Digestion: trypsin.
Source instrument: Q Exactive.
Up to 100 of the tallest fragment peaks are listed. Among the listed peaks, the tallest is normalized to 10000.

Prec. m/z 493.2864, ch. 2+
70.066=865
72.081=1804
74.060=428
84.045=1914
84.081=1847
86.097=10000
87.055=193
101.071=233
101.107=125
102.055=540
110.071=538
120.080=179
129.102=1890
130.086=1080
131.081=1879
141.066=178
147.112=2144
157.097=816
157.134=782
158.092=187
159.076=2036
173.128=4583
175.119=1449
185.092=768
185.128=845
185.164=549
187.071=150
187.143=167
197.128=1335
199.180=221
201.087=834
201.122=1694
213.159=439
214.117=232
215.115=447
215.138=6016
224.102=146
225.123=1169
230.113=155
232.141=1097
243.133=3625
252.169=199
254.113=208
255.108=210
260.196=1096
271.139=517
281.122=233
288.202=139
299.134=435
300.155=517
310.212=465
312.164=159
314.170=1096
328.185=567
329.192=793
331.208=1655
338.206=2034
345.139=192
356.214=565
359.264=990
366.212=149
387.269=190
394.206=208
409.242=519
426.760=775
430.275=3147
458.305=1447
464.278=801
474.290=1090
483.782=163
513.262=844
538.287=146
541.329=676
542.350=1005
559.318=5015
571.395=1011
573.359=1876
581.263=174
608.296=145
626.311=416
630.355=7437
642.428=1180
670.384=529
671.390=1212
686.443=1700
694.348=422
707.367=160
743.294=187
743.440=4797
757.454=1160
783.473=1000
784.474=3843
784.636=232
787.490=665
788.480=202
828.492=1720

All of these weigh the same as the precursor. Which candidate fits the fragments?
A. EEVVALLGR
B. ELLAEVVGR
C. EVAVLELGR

B, i.e. ELLAEVVGR. Compare the matched b and y ions: 3 for A, 9 for B and 4 for C.

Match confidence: 0.99
Labelled peaks: 175.119 [y1], 232.141 [y2], 331.208 [y3], 430.275 [y4], 559.318 [y5], 630.355 [y6], 743.440 [y7], 243.133 [b2], 356.214 [b3], 158.092 [y1-NH3], 215.115 [y2-NH3], 225.123 [b2-H2O], 338.206 [b3-H2O], 409.242 [b4-H2O], 538.287 [b5-H2O], 102.055 [a1], 215.138 [a2], 129.102 [internal-VG-CO], 157.097 [internal-VG], 157.134 [internal-LA-CO], 185.128 [internal-LA], 201.087 [internal-AE], 300.155 [internal-AEV], 314.170 [internal-LAE], 328.185 [internal-EVV], 72.081 [V immonium], 84.045 [E-H2O immonium], 86.097 [L/I immonium]
Looks chimeric with: SAADALAVLR (2+, m/z 493.79): 159.076 [b2], 230.113 [b3], 288.202 [y2], 345.139 [b4], 387.269 [y3], 458.305 [y4], 571.395 [y5], 642.428 [y6], 757.454 [y7], 828.492 [y8]